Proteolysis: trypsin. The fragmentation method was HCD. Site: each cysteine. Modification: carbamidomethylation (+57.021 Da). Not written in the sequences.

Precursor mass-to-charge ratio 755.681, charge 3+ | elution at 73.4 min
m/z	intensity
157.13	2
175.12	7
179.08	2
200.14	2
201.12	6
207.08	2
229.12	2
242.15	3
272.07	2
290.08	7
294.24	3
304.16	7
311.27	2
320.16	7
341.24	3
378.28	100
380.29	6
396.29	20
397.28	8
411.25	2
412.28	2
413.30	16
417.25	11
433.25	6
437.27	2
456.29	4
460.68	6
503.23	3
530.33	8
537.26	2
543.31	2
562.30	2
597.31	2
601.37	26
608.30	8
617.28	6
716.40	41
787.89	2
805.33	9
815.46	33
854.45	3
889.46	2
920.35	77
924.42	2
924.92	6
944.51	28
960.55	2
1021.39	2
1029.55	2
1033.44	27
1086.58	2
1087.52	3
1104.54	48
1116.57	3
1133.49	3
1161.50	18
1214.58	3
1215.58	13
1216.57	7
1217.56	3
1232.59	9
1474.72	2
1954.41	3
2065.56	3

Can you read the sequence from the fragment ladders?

The precursor's neutral mass is 2264.021 Da, given m/z 755.681 and charge 3+.

The y ladder begins at 19.018 (water plus a proton) and is read from the C-terminus:
y1 175.12: +156.10 = R
y2 304.16: +129.04 = E
y3 417.25: +113.09 = L/I
y4 530.33: +113.08 = L/I
y5 601.37: +71.04 = A
y6 716.40: +115.03 = D
y7 815.46: +99.06 = V
y8 944.51: +129.05 = E
y9 1104.54: +160.03 = C(+57.02)
y10 1232.59: +128.05 = Q
The gap from the last y ion to the whole peptide (MH+) is 1032.44, which corresponds to an unread stretch

For the b series, read from the N-terminus and start from a proton (1.007):
b ion 805.33: +804.32 = an unread stretch
b ion 920.35: +115.02 = D
b ion 1033.44: +113.09 = L/I
b ion 1161.50: +128.06 = Q

Putting the steps together: <804.32>DLQCEVDALLER. This is not a full sequence. L stands for leucine or isoleucine, which have the same mass.

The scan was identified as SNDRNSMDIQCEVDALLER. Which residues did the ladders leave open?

- SNDRNSM: calculated 804.318, observed 804.32
Total: 2264.016 Da calculated, 2264.021 Da from the precursor.

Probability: 99%
Fragment ions: 175.12 y1, 304.16 y2, 417.25 y3, 530.33 y4, 601.37 y5, 716.40 y6, 815.46 y7, 944.51 y8, 1104.54 y9, 1232.59 y10, 805.33 b7, 920.35 b8, 460.68 b8++, 1033.44 b9, 1161.50 b10, 1087.52 y9-NH3, 1214.58 y10-H2O, 201.12 int. DI-CO, 229.12 int. DI, 242.15 int. IQ, 272.07 int. CE-H2O, 290.08 int. CE